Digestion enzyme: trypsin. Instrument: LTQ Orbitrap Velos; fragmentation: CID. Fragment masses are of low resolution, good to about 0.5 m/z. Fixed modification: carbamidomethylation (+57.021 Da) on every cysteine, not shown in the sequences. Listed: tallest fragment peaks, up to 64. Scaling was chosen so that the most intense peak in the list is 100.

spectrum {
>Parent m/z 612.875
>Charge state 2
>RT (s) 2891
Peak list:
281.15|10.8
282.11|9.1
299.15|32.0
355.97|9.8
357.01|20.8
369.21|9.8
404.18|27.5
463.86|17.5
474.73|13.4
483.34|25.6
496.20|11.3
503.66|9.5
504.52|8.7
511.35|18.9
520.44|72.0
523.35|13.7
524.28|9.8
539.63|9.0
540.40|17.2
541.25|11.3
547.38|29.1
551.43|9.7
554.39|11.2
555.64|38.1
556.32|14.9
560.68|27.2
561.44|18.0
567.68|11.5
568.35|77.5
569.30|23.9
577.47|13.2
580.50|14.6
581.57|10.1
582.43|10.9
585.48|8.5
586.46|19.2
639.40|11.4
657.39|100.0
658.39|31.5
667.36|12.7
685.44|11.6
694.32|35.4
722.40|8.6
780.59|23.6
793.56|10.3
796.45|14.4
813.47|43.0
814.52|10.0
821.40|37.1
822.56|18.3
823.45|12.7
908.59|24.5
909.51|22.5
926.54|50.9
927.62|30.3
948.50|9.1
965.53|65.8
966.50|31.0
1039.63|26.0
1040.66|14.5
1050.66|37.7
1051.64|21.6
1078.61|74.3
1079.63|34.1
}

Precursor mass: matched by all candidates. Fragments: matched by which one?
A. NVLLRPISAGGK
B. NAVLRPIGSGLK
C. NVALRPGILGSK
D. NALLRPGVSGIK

D. b and y ion matches: 5 for A, 11 for B, 7 for C and 20 for D.

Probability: 99%
Annotated peaks: 657.39 y7, 568.35 b5, 1078.61 b11, 520.44 y10^2, 965.53 b10, 926.54 y9, 813.47 y8, 821.40 b8, 1079.63 b11 13C, 299.15 b3, 658.39 y7 13C, 966.50 b10 13C, 927.62 y9 13C, 404.18 y4, 1039.63 y10, 908.59 b9 or y9-18, 569.30 b5 13C, 822.56 b8 13C, 463.86 y9^2, 1040.66 y10 13C, 796.45 y8-17, 639.40 y7-18, 281.15 b3-18, 814.52 y8 13C, 948.50 b10-17, 722.40 b7